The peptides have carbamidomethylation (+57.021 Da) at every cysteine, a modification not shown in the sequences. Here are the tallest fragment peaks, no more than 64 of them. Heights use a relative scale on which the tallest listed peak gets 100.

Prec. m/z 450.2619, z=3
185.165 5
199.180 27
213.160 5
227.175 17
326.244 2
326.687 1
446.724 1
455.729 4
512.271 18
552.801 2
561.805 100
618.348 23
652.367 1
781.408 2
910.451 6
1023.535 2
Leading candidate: LLVLEEFKTEK
Confidence: firm
Modified residues: none
Formula: C63H105N13O19
Monoisotopic mass: 1347.7650 Da
Precursor mass error: -0.8 ppm
What each peak is: internal LV-CO = 185.17, a2 = 199.18, internal LV = 213.16, b2 = 227.18, b3 = 326.24, y5++ = 326.69, y7-H2O++ = 446.72, y7++ = 455.73, y8++ = 512.27, y9-H2O++ = 552.80, y9++ = 561.81, y10++ = 618.35, y5 = 652.37, y6 = 781.41, y7 = 910.45, y8 = 1023.54

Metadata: Ion dissociation was performed by HCD. No biological sample was used; the peptides were synthesised.